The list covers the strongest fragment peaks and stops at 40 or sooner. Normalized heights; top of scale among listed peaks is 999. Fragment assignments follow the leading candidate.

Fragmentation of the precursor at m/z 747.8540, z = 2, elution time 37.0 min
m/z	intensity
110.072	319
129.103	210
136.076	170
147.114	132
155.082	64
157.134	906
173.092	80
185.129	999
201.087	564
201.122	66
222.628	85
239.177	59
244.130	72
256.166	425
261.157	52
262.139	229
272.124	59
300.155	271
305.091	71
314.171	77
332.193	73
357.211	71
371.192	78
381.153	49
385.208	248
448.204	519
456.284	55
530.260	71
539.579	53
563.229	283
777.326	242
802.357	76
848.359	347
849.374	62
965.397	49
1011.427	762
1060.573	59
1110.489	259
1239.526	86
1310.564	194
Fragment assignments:
  147.114 y1
  262.139 y2
  448.204 y4
  563.229 y5
  777.326 y7
  848.359 y8
  1011.427 y9
  1110.489 y10
  1239.526 y11
  1310.564 y12
  185.129 b2
  256.166 b3
  385.208 b4
  129.103 y1-H2O
  244.130 y2-H2O
  157.134 a2
  357.211 a4
  173.092 internal AE-CO
  201.087 internal AE
  272.124 internal VDG
  300.155 internal AEV
  314.171 internal LAE
  136.076 immonium Y
Best candidate: ALAEVYAS(fo)VDGEDK
Match confidence: probable, 90%
PTMs: formylation on S8
Precursor mass error: +3.3 ppm
Share of listed intensity explained: 84%
Backbone bonds with an ion: 10 of 13
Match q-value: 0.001
Stretches of unproven order: A1-L2, S8-V9, G11-E12

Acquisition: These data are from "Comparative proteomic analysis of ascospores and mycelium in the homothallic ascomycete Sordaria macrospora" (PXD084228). The sample analysed here came from Sordaria macrospora. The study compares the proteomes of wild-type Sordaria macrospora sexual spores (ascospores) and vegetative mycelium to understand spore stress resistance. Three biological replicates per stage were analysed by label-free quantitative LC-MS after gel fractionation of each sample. Experimental condition: genotype: wild type; medium: SWG medium. The digest was prepared with trypsin. Fragmentation: HCD; instrument: Q Exactive HF.